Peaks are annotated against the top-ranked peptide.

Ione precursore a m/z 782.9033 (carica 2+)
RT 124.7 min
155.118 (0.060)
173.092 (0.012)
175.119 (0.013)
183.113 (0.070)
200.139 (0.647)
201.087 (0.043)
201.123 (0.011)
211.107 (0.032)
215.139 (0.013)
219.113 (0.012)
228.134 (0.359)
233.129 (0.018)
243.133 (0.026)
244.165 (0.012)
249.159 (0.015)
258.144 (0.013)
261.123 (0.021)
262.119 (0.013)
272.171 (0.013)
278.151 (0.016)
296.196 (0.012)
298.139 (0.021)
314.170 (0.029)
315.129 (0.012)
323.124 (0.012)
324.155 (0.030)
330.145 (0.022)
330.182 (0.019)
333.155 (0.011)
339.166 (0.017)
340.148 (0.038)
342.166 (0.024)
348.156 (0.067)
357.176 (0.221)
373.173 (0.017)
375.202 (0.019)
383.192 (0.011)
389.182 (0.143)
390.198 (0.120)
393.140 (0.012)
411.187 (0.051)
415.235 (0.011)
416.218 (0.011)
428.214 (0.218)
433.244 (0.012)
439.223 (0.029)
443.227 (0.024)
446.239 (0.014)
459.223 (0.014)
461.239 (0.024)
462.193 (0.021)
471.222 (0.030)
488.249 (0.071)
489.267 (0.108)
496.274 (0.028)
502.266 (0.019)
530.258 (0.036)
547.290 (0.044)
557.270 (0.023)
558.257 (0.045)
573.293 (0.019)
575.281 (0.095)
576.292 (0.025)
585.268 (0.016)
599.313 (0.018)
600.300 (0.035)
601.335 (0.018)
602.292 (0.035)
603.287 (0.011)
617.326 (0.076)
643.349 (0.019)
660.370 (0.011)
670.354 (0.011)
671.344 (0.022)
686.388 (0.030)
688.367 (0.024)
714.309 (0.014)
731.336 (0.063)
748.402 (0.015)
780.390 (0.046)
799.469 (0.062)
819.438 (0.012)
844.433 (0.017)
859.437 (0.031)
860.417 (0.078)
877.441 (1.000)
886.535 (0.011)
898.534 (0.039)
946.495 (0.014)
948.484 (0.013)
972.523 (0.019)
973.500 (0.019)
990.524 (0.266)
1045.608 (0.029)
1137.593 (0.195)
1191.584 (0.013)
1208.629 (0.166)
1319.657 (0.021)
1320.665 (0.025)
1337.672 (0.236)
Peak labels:
  390.198 y3
  489.267 y4
  617.326 y5
  780.390 y6
  877.441 y7
  439.223 y7^2
  990.524 y8
  1137.593 y9
  1208.629 y10
  1337.672 y11
  228.134 b2
  357.176 b3
  428.214 b4
  575.281 b5
  688.367 b6
  948.484 b8
  258.144 y2-18
  373.173 y3-17
  599.313 y5-18
  600.300 y5-17
  859.437 y7-18
  860.417 y7-17
  972.523 y8-18
  973.500 y8-17
  1319.657 y11-18
  211.107 b2-17
  339.166 b3-18
  340.148 b3-17
  411.187 b4-17
  557.270 b5-18
  558.257 b5-17
  670.354 b6-18
  671.344 b6-17
  200.139 a2
  547.290 a5
  660.370 a6
  173.092 int. EA-28
  201.087 int. EA
  215.139 int. IE-28
  219.113 int. AF
  233.129 int. PY-28
  243.133 int. IE
  261.123 int. PY
  314.170 int. IEA
  330.145 int. EAF-18
  348.156 int. EAF
  389.182 int. PYQ
  461.239 int. IEAF
  471.222 int. QVNE
  488.249 int. PYQV
  502.266 int. LPYQ
  602.292 int. PYQVN
  731.336 int. PYQVNE
  1320.665 y11-18 isotope
Proposed peptides:
#1 NIEAFLPYQVNEK (0.99)
Calculated mass: 1563.7933 Da | Precursor error: -0.8 ppm | Bonds covered: 9 of 12 | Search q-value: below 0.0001 | Protein: Ornithine carbamoyltransferase (argF, O67607) | Location: 235-247 | Protein's organism: Aquifex aeolicus | Neutral mass: 1563.792 Da

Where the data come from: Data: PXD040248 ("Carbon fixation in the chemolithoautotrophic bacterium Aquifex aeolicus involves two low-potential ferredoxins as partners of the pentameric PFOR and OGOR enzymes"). The sample is from Aquifex aeolicus. Proteins were subjected to digestion with trypsin. Instrument used: Q Exactive. Fragmentation used: HCD.